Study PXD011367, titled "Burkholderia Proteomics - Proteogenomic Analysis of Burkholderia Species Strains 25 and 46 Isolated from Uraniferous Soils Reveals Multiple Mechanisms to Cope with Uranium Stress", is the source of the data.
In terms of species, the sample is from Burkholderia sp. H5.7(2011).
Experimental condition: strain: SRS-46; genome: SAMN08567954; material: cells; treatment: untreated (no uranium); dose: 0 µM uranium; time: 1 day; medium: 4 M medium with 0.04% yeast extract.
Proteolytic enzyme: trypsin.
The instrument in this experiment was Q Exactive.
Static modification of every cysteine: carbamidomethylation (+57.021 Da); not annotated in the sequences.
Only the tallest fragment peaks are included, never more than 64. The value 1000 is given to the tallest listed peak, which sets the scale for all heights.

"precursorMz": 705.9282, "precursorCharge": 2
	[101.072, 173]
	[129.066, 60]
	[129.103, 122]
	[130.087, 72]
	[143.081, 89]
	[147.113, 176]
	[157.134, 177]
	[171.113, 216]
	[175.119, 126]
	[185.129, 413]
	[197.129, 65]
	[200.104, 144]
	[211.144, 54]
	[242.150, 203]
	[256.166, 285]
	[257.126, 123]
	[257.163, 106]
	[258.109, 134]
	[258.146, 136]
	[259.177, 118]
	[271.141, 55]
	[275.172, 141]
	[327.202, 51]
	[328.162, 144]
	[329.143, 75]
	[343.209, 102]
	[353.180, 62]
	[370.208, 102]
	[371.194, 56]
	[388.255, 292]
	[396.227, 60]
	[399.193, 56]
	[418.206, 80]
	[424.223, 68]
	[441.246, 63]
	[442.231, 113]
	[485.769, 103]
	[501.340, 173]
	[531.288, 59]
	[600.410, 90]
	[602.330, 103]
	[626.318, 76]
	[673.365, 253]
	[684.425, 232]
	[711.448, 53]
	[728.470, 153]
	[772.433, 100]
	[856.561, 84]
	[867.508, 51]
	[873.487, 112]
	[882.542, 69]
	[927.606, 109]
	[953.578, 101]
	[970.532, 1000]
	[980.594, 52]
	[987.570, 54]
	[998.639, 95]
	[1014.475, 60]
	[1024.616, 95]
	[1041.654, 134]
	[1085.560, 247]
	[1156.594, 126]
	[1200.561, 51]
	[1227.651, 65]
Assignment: IGAQAAK(carb)QVILQK
ID confidence: probable, 90%
PTMs: carbamylation on K7
Formula: C62H111N19O18
Calculated mass: 1409.8354 Da
Cleavages seen: 10 of 12
Peak annotations: 147.113 -> y1; 275.172 -> y2; 388.255 -> y3; 501.340 -> y4; 600.410 -> y5; 728.470 -> y6; 171.113 -> b2; 242.150 -> b3; 370.208 -> b4; 441.246 -> b5; 129.103 -> y1-H2O; 130.087 -> y1-NH3; 257.163 -> y2-H2O; 258.146 -> y2-NH3; 711.448 -> y6-NH3; 882.542 -> y7-NH3; 953.578 -> y8-NH3; 1024.616 -> y9-NH3; 353.180 -> b4-NH3; 424.223 -> b5-NH3; 257.126 -> GAQ internal; 271.141 -> AQA internal; 328.162 -> GAQA internal; 101.072 -> Imm-Q